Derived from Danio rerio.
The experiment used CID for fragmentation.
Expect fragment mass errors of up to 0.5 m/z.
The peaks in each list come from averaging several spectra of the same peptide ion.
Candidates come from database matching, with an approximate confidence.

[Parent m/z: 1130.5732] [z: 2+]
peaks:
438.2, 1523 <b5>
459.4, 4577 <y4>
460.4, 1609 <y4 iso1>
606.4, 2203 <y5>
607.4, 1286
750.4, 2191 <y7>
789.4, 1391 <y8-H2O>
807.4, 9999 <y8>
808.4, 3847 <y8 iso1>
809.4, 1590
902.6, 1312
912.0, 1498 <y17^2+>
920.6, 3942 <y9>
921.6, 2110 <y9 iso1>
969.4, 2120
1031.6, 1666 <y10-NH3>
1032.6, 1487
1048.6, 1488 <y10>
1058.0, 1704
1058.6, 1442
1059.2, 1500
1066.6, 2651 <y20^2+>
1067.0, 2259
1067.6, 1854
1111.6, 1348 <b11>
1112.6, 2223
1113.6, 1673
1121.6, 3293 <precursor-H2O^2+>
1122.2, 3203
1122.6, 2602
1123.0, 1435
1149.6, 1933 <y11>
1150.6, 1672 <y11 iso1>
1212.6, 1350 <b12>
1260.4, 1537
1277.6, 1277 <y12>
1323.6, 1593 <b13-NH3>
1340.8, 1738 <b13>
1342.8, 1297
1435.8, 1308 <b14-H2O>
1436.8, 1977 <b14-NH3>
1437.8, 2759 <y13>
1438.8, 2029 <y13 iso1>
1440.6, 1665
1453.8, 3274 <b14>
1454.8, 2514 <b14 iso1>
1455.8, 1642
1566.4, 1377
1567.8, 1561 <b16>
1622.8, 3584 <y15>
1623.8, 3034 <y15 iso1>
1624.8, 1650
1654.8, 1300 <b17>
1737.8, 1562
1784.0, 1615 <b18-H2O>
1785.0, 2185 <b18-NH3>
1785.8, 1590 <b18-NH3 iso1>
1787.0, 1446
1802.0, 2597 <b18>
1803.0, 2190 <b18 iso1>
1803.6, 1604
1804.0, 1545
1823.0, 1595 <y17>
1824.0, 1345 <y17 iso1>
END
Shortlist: {"GAPVISLGQC[Carbamidomethyl]QTQIGGSFPQSK": 0.99}
Mods: carbamidomethylation on C10
Elemental formula: C97H158N28O32S
Cleavages seen: 13 of 21
Order not fixed by the main ion series: G1-A2, P3-I5, S6-L7, G8-Q9, P19-K22